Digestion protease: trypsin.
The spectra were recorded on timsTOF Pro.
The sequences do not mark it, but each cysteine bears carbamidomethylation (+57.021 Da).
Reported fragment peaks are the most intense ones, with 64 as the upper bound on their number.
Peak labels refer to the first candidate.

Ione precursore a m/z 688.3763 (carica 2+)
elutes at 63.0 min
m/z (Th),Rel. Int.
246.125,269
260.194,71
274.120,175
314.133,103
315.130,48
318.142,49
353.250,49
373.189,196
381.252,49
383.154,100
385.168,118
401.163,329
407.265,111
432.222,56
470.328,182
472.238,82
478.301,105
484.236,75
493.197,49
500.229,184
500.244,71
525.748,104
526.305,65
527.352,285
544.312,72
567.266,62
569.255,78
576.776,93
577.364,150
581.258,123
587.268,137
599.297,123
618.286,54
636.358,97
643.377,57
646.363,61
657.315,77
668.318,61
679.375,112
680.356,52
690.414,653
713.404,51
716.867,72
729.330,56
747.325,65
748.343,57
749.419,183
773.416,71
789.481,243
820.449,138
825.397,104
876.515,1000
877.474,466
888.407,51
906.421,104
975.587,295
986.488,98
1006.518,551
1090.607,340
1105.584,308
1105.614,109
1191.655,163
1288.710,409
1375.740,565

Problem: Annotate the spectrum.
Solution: 260.194 = y2 +LK, 470.328 = y4 +PL, 527.352 = y5 +G, 690.414 = y6 +Y, 789.481 = y7 +V, 876.515 = y8 +S, 975.587 = y9 +V, 1090.607 = y10 +D, 1191.655 = y11 +T, 1288.710 = y12 +P, 401.163 = b4, 500.229 = b5 +V, 587.268 = b6 +S, 906.421 = b9 +VYG, 383.154 = b4-H2O, 569.255 = b6-H2O, 668.318 = b7-H2O, 888.407 = b9-H2O, 472.238 = a5, 679.375 = parent-H2O++, 1375.740 = parent, 314.133 = internal-PTD, 318.142 = internal-YGP, 599.297 = internal-PTDVSV

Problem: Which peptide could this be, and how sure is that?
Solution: SPTDVSVYGPLLK
Confidence: 99%

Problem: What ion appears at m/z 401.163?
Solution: m/z 401.163 is due to b4, that is, the first 4 residues (SPTD), charge 1+.